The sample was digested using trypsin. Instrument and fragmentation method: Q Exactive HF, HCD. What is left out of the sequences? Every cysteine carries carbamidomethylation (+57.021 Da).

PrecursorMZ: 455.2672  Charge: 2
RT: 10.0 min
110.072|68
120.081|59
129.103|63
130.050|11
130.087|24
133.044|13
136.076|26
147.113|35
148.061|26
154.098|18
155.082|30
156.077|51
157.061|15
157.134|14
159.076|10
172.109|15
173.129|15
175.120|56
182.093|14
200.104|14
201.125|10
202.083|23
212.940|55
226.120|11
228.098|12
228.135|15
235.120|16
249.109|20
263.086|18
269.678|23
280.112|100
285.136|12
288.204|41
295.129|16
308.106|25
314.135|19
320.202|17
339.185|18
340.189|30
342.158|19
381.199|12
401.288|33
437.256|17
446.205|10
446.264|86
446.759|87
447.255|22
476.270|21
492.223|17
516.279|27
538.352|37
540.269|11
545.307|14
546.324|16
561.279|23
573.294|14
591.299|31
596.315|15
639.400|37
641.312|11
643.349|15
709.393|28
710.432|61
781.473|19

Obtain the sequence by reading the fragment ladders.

The precursor has m/z 455.2672 and charge 2+, which gives a neutral mass of 908.520 Da.

With water plus a proton (19.018) as the starting point, the y ladder from the C-terminus reads:
y1 175.120: +156.102 = R
y2 288.204: +113.084 = L/I
y3 401.288: +113.084 = L/I
y4 538.352: +137.064 = H
y5 639.400: +101.048 = T
y6 710.432: +71.032 = A
y7 781.473: +71.041 = A
Last y ion to MH+: 128.05 = Q

Peptide matched to the spectrum: QAATHLLR, computed mass 908.519 Da. The mass differences alone cannot distinguish L from I.

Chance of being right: 99%
Peak assignments:
ion	m/z
immonium H	110.072
a2	172.109
y1	175.120
b2-H2O	182.093
b2	200.104
y4^2	269.678
y2	288.204
y5^2	320.202
y3	401.288
parent-H2O^2	446.264
parent-NH3^2	446.759
b5-NH3	492.223
y4	538.352
y5	639.400
y6	710.432
y7	781.473